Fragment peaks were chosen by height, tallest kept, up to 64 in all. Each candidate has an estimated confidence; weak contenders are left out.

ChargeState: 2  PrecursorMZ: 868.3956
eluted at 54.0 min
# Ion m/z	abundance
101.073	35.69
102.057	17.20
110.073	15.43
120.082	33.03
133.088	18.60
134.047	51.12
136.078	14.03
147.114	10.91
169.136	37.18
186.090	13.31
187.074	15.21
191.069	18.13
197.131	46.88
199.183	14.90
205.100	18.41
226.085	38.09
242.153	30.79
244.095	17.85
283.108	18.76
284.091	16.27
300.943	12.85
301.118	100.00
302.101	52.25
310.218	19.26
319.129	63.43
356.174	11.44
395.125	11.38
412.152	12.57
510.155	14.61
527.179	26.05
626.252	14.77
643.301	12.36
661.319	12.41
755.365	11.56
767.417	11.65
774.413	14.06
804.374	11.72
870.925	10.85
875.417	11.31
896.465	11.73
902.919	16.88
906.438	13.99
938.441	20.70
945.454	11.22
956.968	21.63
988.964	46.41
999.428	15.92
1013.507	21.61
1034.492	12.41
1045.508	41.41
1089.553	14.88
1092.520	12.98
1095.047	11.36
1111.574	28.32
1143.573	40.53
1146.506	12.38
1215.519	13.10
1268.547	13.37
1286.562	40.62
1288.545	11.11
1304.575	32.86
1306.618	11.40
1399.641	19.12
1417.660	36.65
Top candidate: ENGEDVFAHFSAIQGD
Confidence in the match: 0.99
Mods: none | Calculated mass: 1734.7485 Da | Precursor mass error: +16.2 ppm | Explained intensity: 56% | Bond coverage: 11 of 15 | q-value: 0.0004 | From protein: Cold-shock protein (KII88_07250, A0AB35G037) | Protein positions: 21-36 | Organism: Leuconostoc gelidum | Neutral mass: 1734.777 Da | Cleavage: one end was not made by the enzyme | Order not fixed by the main ion series: E1-N2, D5-V6, A8-H9, S11-A12
Peak identities: 301.118 [b3], 319.129 [y3], 302.101 [y3-NH3], 134.047 [y1], 1286.562 [b12-H2O], 226.085 [b2-H2O], 1417.660 [b13], 101.073 [Imm-Q], 120.082 [Imm-F], 1304.575 [b12], 242.153 [int. IQ], 527.179 [b5-H2O], 1399.641 [b13-H2O], 283.108 [b3-H2O], 191.069 [y2], 244.095 [b2], 102.057 [a1], 284.091 [b3-NH3], 999.428 [b9], 110.073 [Imm-H], 187.074 [int. GE], 626.252 [b6-H2O], 186.090 [int. QG], 1215.519 [b11-H2O], 1092.520 [y10], 412.152 [b4-H2O], 1146.506 [b10], 356.174 [int. FAH], 1306.618 [y12], 945.454 [y9]

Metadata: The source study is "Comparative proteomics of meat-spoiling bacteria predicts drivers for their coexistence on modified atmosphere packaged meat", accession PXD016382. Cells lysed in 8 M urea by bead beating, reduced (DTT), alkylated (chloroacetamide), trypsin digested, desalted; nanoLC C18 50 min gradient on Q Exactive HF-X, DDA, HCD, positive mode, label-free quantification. Conditions of this sample: material: bacterial cells; medium: meat simulation medium; time: exponential growth phase. Proteolytic enzyme: trypsin. The mass spectrometer used was Q Exactive HF-X, with HCD as the fragmentation method.